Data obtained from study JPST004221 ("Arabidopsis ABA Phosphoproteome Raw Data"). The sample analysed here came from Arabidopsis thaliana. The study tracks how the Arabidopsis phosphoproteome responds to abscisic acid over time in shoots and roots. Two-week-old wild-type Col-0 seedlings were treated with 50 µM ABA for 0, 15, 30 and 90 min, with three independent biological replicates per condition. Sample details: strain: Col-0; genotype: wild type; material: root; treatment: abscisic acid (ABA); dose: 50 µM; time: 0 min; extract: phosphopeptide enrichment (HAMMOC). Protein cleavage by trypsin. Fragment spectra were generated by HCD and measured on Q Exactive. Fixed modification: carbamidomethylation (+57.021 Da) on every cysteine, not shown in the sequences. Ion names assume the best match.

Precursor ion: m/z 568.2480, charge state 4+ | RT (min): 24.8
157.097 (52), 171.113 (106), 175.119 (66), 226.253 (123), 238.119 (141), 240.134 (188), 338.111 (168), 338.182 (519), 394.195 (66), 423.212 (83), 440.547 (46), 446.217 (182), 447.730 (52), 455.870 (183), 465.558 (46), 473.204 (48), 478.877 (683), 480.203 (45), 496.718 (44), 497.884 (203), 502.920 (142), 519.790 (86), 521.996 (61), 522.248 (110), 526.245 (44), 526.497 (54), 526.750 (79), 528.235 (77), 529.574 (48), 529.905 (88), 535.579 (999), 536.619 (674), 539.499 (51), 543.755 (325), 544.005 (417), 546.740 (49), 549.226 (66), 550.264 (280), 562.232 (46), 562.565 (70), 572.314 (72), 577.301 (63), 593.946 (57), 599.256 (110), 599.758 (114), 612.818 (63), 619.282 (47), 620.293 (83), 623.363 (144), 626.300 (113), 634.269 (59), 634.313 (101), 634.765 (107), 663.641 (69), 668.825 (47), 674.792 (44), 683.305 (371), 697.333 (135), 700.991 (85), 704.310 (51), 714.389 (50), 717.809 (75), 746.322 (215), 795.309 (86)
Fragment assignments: 175.119 -> y1 | 623.363 -> y5 | 519.790 -> y9^2 | 577.301 -> y10^2 | 612.818 -> y11^2 | 593.946 -> y16^3 | 626.300 -> y17^3 | 526.497 -> y19^4 | 668.825 -> y12-NH3^2 | 543.755 -> parent-H3PO4^4 | 526.750 -> y19^4 iso1 | 544.005 -> parent-H3PO4^4 iso1
Rank 1: S[+79.9663]PEPHDSSEADSAEKPTHIR
Estimated confidence: 65%
Lower-ranked matches: SPEPHDS[+79.9663]SEADSAEKPTHIR [15%]; SPEPHDSS[+79.9663]EADSAEKPTHIR [10%]